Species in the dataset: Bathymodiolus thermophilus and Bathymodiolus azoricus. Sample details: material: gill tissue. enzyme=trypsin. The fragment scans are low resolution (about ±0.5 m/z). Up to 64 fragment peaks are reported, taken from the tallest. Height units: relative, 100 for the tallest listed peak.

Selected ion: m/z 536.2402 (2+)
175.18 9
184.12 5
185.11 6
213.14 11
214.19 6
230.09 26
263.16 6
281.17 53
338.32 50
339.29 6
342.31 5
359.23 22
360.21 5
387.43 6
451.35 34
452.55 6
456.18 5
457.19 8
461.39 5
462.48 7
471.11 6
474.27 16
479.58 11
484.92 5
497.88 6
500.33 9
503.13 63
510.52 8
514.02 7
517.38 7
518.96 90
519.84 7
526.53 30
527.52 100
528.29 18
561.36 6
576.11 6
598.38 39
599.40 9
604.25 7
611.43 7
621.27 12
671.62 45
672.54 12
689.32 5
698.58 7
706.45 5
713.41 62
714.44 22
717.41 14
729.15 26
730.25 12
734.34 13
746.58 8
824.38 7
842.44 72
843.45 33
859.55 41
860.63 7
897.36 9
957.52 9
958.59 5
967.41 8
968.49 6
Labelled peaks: {"175.18": "y1 +R", "338.32": "y2 +Y", "451.35": "y3 +L", "598.38": "y4 +F", "713.41": "y5 +D", "842.44": "y6 +E", "957.52": "y7 +D", "479.58": "y7++", "230.09": "b2 +ND", "359.23": "b3 +E", "474.27": "b4 +D", "621.27": "b5 +F", "734.34": "b6 +L", "897.36": "b7 +Y", "824.38": "y6-H2O", "213.14": "b2-NH3", "456.18": "b4-H2O", "457.19": "b4-NH3", "604.25": "b5-NH3", "717.41": "b6-NH3", "706.45": "a6", "527.52": "p-H2O++", "360.21": "b3 isotope", "599.40": "y4 isotope", "714.44": "y5 isotope", "843.45": "y6 isotope", "958.59": "y7 isotope"}
Rank 1: NDEDFLYR (99%)
PTMs: none | Chemical formula: C47H66N12O17 | Monoisotopic mass: 1070.4669 Da | Precursor mass error: -1.0 ppm | Matched intensity: 52% | Precursor neutral mass: 1070.466 Da